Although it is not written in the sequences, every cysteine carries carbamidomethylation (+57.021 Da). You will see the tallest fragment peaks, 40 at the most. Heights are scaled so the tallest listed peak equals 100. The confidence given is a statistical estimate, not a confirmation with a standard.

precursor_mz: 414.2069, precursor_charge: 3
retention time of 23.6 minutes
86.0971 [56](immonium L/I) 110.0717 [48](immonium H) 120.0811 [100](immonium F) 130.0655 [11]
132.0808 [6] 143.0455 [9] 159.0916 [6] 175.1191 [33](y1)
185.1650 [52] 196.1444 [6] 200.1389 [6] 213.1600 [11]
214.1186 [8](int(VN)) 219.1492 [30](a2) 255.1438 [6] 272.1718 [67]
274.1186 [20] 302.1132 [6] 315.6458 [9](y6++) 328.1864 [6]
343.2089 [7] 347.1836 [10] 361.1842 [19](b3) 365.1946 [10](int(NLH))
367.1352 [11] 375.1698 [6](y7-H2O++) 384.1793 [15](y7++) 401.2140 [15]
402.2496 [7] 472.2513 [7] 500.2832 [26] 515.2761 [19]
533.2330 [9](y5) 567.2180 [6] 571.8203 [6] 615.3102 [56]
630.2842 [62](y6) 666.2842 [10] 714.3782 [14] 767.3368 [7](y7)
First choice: FVNLHPGDGER (99%)
Matched intensity: 50%
Bond coverage: 5 of 10
From protein: nicotinamidase (pncA, Q0RNW4)
Position in protein: 159-169
Species: Frankia alni
Order not shown by the fragments: F1-N3, G7-E10
Looks chimeric with: IVDVPER, charge 2, m/z 414.23; its peaks: b2 213.1600, b3 328.1864, y3 401.2140, y4 500.2832, y5 615.3102, y6 714.3782

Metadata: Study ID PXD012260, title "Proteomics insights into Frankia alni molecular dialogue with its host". Source species: Frankia alni ACN14a. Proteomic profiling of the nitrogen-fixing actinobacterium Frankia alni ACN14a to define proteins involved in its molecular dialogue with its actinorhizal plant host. Sample details: strain: ACN14a. Proteins were digested with trypsin. Instrument used: Q Exactive.